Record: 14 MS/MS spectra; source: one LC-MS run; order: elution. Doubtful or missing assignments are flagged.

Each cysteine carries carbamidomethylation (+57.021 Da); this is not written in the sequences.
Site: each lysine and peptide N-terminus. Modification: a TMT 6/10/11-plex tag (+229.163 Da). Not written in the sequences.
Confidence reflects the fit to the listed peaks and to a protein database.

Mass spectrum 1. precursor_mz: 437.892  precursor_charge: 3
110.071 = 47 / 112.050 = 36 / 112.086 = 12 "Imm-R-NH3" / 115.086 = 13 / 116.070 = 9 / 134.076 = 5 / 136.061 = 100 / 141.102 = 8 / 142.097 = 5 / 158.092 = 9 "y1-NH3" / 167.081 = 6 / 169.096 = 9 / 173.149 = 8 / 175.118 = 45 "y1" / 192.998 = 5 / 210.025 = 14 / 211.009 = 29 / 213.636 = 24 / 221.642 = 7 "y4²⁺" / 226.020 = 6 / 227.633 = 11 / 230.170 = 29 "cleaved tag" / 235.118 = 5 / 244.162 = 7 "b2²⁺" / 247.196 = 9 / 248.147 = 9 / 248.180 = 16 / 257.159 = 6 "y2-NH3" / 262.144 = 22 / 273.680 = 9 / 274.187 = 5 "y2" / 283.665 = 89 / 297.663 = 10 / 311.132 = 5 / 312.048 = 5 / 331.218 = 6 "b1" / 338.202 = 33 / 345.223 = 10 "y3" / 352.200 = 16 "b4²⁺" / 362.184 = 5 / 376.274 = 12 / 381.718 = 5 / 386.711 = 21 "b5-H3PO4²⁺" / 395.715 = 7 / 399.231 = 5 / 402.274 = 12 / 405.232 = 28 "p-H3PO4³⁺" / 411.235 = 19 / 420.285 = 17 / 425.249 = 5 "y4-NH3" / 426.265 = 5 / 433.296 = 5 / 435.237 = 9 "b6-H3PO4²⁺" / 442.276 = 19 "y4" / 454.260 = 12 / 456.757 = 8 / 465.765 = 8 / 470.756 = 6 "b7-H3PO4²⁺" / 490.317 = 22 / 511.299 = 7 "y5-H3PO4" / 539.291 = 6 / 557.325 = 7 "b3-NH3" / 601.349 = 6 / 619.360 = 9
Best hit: TRSES[Phospho]PAVR
Posterior probability: 99%
Modified residues: phosphorylation on S5
Chemical formula: C48[13C]4H92N16[15N]O20P
Calculated mass: 1310.6547 Da
Observed mass: 1310.654 Da
Stretches of unproven order: S3-E4

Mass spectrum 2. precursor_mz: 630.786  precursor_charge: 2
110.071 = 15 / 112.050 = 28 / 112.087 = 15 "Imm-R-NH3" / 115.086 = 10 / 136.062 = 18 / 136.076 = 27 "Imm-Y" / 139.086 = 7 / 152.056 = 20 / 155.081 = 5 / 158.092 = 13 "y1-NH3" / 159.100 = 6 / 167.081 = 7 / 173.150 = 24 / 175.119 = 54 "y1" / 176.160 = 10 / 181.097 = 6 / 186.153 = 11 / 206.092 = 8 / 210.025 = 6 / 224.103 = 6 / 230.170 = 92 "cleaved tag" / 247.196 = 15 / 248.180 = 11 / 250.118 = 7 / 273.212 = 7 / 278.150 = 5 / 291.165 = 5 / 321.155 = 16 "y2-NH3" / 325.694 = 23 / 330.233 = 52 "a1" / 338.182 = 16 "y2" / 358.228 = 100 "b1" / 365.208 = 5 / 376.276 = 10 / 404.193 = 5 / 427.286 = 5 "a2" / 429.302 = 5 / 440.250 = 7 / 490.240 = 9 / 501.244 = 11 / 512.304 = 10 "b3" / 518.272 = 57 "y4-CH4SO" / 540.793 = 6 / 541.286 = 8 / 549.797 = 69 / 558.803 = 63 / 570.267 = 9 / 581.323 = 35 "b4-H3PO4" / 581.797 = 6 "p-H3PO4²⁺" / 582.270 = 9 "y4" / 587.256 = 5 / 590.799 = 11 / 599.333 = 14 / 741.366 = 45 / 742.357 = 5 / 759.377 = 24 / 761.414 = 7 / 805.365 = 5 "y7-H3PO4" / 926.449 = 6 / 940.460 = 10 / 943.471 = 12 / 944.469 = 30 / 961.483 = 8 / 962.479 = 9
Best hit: QPGS[Phospho]PM[Oxidation]YR
Posterior probability: 99%
Modified residues: phosphorylation on S4 and oxidation on M6
Chemical formula: C48[13C]4H83N13[15N]O18PS
Calculated mass: 1259.5573 Da
Observed mass: 1259.557 Da
Stretches of unproven order: P2-G3, P5-M6

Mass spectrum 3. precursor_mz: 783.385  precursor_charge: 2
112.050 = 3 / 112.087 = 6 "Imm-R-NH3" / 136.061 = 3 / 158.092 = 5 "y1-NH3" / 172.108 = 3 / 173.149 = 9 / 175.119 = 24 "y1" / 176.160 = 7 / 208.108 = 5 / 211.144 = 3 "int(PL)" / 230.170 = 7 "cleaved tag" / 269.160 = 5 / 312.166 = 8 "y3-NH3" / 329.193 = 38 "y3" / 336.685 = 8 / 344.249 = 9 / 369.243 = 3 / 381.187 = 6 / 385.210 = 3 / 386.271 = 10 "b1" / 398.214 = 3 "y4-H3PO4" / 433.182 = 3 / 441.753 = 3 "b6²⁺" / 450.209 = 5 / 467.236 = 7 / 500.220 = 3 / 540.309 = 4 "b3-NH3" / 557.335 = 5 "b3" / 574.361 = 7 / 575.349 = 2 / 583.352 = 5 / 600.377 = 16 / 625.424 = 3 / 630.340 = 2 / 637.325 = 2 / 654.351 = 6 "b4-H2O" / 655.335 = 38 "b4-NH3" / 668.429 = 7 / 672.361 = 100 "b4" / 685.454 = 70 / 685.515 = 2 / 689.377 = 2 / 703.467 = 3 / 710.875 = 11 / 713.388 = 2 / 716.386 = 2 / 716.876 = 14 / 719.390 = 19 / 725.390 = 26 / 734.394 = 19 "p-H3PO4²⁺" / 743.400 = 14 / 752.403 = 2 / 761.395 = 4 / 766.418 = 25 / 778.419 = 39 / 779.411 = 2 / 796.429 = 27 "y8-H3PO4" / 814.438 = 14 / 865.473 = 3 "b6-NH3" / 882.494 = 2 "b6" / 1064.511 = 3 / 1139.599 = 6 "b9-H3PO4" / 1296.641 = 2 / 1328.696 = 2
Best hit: RGNDPLTSS[Phospho]PGR
Posterior probability: 90%
Modified residues: phosphorylation on S9
Chemical formula: C58[13C]4H106N20[15N]O24P
Calculated mass: 1564.7562 Da
Observed mass: 1564.755 Da
Stretches of unproven order: G2-N3, P5-L6, T7-S9, P10-G11

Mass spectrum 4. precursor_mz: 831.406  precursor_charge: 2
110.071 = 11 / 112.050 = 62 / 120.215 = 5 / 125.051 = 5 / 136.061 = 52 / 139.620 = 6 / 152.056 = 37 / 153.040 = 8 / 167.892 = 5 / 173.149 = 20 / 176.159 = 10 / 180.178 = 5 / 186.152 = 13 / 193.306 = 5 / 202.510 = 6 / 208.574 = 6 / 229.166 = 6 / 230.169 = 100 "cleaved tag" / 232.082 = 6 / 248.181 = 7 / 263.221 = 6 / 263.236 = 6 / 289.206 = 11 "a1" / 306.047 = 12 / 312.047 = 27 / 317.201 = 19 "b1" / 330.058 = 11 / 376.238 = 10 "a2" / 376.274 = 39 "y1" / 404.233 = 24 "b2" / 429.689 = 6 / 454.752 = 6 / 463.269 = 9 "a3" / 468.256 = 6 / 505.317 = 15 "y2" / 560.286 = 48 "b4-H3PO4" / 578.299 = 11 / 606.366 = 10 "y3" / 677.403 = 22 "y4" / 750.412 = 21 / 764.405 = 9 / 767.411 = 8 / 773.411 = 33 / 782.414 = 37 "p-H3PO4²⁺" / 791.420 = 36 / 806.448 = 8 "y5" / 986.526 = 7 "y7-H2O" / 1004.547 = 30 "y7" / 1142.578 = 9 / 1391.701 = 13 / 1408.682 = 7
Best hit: SSSS[Phospho]PTEATEK
Posterior probability: 80%
Competing matches: SSS[Phospho]SPTEATEK (confidence 20%)
Positional isomers that this scan does not fully resolve.
Observed mass: 1660.797 Da

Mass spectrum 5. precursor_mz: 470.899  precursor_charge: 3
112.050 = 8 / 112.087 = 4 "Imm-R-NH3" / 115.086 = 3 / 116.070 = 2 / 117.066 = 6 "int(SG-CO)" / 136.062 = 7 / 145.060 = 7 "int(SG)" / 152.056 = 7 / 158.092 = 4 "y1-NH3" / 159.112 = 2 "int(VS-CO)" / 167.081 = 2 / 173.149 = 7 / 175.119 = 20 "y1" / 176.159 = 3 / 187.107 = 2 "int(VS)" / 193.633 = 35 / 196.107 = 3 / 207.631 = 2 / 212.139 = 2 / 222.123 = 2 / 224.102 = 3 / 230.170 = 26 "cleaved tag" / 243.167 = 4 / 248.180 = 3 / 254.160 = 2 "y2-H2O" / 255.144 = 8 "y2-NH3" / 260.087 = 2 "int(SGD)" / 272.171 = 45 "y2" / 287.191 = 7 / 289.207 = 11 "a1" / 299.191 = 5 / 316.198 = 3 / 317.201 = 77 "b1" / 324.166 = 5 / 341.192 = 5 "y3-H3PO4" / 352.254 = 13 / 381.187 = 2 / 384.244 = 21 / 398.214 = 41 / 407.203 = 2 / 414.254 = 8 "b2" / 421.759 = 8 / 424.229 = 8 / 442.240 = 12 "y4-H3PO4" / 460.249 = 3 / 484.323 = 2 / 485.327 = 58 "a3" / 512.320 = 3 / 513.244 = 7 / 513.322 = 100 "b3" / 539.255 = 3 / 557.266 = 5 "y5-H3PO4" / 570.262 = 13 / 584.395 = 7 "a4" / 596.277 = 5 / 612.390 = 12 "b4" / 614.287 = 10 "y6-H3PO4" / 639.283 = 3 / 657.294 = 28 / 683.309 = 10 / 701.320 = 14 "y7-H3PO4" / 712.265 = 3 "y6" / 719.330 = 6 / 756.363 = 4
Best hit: SPVVSGDTS[Phospho]PR
Posterior probability: 98%
Modified residues: phosphorylation on S9
Chemical formula: C53[13C]4H97N15[15N]O23P
Calculated mass: 1409.6755 Da
Observed mass: 1409.675 Da
Stretches of unproven order: G6-S9

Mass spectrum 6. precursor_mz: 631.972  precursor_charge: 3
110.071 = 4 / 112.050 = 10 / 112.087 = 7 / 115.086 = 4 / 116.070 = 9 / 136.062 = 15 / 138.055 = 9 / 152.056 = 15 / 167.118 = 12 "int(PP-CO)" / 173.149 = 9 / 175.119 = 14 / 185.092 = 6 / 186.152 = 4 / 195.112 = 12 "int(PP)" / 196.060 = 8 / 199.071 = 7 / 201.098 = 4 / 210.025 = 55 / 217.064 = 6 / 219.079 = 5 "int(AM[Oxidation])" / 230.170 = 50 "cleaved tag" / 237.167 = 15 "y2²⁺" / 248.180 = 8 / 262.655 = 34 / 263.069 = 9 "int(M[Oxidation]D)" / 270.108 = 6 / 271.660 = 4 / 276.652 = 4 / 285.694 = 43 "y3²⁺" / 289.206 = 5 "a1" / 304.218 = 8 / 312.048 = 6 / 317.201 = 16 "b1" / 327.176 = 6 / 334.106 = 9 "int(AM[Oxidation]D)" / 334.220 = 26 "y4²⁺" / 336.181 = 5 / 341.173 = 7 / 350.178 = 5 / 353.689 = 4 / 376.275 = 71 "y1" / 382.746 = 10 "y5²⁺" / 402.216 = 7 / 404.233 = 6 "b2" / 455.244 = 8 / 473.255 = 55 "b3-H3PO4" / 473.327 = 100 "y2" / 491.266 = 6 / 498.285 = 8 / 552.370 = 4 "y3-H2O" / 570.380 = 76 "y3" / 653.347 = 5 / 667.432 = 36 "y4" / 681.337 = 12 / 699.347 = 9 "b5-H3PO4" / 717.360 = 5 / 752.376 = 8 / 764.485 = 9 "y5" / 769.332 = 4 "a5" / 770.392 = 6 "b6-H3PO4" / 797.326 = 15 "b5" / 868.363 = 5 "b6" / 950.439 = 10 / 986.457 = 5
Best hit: SSS[Phospho]PEAM[Oxidation]DPPPPK
Posterior probability: 98%
Modified residues: phosphorylation on S3 and oxidation on M7
Chemical formula: C73[13C]8H131N16[15N]2O29PS
Calculated mass: 1892.8997 Da
Observed mass: 1892.894 Da
Stretches of unproven order: S3-E5, M7-D8

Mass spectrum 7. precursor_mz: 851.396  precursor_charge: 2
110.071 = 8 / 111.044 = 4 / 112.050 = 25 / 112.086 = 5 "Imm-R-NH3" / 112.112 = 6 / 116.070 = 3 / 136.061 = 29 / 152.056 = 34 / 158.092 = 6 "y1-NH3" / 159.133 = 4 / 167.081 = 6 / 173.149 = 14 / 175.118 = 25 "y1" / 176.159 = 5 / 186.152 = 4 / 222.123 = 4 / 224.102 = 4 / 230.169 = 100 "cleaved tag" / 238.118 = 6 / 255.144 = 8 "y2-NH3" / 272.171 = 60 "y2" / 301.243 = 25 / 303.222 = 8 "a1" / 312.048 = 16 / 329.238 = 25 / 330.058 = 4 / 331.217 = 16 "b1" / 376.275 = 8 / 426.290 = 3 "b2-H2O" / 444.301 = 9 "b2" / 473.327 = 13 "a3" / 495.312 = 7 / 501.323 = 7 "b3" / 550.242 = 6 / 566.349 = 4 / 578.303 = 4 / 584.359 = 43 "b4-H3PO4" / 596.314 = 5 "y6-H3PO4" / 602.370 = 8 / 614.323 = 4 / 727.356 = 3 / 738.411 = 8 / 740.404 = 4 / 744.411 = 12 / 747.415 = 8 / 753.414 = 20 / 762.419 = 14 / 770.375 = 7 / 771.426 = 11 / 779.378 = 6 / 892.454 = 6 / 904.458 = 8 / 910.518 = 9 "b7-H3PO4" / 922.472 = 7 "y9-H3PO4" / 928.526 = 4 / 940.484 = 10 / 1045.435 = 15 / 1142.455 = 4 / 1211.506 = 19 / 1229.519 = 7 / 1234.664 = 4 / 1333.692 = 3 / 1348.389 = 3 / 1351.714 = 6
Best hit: TLGT[Phospho]PTQPGST[Phospho]PR
Posterior probability: 80%
Competing matches: TLGT[Phospho]PTQPGS[Phospho]TPR (confidence 5%); TLGTPT[Phospho]QPGST[Phospho]PR (confidence 5%)
Positional isomers that this scan does not fully resolve.
Observed mass: 1700.777 Da

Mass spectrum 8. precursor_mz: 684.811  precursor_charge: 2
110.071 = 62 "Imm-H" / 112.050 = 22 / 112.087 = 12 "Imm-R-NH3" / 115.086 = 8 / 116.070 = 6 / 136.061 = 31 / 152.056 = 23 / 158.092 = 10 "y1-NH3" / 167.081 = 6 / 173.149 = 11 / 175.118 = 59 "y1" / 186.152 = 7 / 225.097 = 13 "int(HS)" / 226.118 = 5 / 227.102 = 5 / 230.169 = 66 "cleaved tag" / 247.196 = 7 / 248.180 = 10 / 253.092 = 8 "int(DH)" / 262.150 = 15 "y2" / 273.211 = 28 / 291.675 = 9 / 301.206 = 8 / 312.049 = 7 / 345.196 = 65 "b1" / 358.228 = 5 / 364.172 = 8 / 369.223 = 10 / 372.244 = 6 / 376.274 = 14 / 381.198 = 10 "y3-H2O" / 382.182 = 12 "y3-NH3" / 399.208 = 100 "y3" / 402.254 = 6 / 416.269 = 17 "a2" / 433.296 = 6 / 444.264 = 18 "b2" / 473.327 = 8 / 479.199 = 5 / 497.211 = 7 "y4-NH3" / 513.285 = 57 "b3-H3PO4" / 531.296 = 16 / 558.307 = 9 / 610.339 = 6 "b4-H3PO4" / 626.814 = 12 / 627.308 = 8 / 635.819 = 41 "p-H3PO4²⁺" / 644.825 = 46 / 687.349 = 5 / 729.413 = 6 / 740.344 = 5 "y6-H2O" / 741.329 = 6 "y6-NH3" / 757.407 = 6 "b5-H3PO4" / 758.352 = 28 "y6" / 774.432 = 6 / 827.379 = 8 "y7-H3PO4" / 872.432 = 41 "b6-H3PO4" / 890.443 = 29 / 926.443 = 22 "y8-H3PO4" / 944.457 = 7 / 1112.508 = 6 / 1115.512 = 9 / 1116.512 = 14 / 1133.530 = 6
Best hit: DVS[Phospho]PFDHSR
Posterior probability: 99%
Modified residues: phosphorylation on S3
Chemical formula: C53[13C]4H87N15[15N]O21P
Calculated mass: 1367.6074 Da
Observed mass: 1367.607 Da
Stretches of unproven order: P4-D6

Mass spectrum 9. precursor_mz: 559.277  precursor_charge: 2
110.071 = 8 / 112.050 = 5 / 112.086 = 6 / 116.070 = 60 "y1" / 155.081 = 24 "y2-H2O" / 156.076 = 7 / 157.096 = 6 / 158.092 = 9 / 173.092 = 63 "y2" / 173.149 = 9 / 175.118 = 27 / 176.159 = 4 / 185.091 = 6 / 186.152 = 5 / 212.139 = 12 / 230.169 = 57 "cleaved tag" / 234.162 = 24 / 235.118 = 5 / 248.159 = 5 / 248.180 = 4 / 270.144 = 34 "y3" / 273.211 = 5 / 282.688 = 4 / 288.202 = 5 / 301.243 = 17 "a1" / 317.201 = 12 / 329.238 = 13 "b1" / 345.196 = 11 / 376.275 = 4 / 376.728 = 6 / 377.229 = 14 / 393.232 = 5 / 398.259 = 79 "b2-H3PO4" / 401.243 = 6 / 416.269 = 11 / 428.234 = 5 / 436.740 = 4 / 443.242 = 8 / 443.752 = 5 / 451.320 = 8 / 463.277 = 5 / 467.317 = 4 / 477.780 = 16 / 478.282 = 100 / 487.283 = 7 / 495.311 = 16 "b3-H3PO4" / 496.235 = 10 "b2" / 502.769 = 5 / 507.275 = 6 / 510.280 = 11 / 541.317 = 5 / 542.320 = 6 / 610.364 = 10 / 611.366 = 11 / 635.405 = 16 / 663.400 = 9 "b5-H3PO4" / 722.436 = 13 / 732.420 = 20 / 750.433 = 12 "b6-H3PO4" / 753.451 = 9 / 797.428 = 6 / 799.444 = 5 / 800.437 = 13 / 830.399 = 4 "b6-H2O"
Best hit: VS[Phospho]PPASPGP
Posterior probability: 95%
Modified residues: phosphorylation on S2
Chemical formula: C44[13C]4H78N10[15N]O17P
Calculated mass: 1116.5419 Da
Observed mass: 1116.539 Da
Stretches of unproven order: P3-S6

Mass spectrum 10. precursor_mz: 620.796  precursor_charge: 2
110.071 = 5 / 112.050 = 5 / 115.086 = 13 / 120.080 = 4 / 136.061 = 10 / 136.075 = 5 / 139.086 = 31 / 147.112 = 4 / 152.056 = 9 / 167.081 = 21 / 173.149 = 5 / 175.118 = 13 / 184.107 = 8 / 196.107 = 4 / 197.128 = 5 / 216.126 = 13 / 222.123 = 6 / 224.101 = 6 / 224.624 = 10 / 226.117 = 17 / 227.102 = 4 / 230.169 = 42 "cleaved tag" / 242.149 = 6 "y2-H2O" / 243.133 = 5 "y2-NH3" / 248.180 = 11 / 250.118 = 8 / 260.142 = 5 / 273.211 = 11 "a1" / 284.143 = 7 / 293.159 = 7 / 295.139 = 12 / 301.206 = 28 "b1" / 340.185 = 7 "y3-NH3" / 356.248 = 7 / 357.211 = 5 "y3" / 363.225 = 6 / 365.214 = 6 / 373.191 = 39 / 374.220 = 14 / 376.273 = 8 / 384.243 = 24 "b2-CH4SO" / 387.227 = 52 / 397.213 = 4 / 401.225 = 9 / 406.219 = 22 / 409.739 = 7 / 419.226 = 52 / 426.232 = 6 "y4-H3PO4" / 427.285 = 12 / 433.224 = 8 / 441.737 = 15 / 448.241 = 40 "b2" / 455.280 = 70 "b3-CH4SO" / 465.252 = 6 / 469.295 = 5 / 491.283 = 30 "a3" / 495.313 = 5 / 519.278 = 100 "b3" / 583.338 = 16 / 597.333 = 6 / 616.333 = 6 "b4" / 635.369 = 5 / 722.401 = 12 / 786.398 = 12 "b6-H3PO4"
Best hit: AM[Oxidation]APTS[Phospho]PQI
Posterior probability: 90%
Competing matches: AM[Oxidation]APT[Phospho]SPQI (confidence 5%)
Positional isomers that this scan does not fully resolve.
Modified residues: oxidation on M2 and phosphorylation on S6
Chemical formula: C47[13C]4H87N11[15N]O19PS
Calculated mass: 1239.5773 Da
Observed mass: 1239.577 Da
Stretches of unproven order: T5-S6, P7-I9

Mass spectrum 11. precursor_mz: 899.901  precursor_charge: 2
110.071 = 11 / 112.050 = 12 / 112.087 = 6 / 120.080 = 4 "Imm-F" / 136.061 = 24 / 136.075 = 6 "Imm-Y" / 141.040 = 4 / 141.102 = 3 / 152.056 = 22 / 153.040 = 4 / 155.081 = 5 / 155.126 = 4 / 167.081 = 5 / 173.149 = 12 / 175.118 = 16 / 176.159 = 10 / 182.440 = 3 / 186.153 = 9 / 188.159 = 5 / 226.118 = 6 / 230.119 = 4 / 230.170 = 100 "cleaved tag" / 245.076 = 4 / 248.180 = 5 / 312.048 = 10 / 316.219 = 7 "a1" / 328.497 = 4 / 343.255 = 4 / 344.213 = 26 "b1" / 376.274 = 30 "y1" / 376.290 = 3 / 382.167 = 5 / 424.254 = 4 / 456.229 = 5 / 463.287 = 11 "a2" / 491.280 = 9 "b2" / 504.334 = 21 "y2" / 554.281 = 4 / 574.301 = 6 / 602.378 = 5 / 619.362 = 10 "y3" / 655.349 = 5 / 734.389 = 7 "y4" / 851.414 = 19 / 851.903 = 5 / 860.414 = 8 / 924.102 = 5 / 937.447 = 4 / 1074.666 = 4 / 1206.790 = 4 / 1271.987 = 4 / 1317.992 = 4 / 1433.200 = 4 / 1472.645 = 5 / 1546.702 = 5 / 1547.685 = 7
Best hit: NFY[Phospho]ESDDDQK
Posterior probability: 65%
Competing matches: NFYES[Phospho]DDDQK (confidence 35%)
Positional isomers that this scan does not fully resolve.
Observed mass: 1797.787 Da

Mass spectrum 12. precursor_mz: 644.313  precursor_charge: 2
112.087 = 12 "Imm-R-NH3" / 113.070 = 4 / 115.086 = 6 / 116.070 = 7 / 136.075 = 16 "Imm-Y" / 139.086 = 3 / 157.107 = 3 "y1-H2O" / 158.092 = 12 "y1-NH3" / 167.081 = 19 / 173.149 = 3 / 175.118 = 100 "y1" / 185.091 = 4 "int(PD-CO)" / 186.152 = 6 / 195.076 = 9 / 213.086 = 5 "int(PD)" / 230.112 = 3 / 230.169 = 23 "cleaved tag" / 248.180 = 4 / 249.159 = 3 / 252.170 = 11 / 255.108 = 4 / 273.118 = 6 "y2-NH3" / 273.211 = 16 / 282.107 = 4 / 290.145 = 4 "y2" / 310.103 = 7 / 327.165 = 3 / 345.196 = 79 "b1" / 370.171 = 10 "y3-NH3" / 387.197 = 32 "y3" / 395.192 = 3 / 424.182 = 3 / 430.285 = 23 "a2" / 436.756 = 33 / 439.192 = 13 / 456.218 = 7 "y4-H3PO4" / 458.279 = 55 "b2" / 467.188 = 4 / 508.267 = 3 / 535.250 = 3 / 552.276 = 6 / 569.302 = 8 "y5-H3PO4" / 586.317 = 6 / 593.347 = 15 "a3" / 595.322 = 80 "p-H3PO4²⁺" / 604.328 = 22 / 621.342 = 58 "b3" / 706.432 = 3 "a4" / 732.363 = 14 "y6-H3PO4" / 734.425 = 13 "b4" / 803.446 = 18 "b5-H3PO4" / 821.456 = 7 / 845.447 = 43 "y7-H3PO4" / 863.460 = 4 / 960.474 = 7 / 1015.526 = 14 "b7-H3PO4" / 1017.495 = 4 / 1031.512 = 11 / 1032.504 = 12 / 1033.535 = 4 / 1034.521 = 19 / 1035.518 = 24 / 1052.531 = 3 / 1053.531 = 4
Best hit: DIYLS[Phospho]PDR
Posterior probability: 99%
Modified residues: phosphorylation on S5
Chemical formula: C51[13C]4H88N12[15N]O20P
Calculated mass: 1286.6111 Da
Observed mass: 1286.611 Da
Stretches of unproven order: none

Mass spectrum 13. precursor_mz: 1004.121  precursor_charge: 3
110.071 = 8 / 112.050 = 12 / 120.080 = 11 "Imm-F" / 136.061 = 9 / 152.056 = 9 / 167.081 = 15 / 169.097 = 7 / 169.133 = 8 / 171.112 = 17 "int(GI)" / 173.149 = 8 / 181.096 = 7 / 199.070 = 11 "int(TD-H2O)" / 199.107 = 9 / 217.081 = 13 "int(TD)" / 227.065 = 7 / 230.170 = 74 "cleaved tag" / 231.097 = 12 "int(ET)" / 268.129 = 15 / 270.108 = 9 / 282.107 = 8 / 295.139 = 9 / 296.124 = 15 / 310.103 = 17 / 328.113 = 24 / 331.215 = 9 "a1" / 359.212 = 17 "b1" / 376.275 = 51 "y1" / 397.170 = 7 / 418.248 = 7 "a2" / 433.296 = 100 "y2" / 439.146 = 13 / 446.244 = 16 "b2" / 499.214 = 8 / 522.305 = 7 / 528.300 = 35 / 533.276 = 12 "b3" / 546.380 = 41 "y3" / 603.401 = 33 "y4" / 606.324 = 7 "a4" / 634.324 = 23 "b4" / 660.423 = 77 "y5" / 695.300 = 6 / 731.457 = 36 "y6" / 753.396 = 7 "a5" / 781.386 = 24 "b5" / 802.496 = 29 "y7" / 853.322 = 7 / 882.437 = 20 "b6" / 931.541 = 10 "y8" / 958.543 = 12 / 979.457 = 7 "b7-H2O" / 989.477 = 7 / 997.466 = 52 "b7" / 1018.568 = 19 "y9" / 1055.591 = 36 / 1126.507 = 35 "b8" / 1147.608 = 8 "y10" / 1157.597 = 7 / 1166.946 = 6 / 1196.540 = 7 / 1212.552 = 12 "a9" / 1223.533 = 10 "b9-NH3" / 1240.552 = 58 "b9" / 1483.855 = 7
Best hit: ESSTFTDENPS[Phospho]ETEESEAAGGIGK
Posterior probability: 60%
Competing matches: ESSTFTDENPSET[Phospho]EESEAAGGIGK (confidence 35%)
Positional isomers that this scan does not fully resolve.
Observed mass: 3009.341 Da

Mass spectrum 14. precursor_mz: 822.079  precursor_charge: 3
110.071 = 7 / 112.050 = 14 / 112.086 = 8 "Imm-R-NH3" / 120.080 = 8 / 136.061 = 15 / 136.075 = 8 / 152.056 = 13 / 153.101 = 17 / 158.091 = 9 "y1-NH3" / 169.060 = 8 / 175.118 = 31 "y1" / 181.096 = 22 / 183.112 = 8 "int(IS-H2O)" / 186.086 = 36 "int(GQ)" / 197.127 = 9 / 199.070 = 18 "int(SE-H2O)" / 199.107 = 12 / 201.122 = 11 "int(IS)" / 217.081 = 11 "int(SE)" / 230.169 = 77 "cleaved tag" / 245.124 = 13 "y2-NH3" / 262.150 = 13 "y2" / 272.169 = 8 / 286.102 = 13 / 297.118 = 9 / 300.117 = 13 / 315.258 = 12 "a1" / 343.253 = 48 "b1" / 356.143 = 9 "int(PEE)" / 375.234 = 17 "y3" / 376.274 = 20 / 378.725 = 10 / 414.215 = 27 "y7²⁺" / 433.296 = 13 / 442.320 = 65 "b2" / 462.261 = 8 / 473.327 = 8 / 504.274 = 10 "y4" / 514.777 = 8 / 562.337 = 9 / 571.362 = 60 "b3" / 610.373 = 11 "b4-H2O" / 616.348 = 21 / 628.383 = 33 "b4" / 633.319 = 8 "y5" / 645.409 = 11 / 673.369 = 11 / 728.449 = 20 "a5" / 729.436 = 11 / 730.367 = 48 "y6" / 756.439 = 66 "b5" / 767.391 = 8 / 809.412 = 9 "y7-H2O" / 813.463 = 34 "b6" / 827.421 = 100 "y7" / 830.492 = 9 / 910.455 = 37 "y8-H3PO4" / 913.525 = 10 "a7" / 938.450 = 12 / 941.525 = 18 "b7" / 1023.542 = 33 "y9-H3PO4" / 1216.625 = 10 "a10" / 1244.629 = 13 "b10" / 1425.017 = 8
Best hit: IVEGQGQSSEVIT[Phospho]PPEEISR
Posterior probability: 99%
Modified residues: phosphorylation on T13
Chemical formula: C99[13C]4H172N26[15N]O40P
Calculated mass: 2463.2097 Da
Observed mass: 2463.215 Da
Stretches of unproven order: S8-E10, V11-T13

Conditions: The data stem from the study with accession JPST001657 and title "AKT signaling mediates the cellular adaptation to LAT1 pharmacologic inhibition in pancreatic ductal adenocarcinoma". The sample was taken from Homo sapiens. The study asks how pancreatic cancer cells adapt to pharmacologic inhibition of the amino acid transporter LAT1. MIA PaCa-2 cells were treated with the LAT1 inhibitor JPH203, and a second experiment combined it with the AKT inhibitor MK-2206. Each experiment is one TMT-multiplexed set: the phosphoproteomics set was enriched by IMAC and run as several fractions, and the combination set was run as two runs. Protein digestion was performed with trypsin. Data acquired on Q Exactive.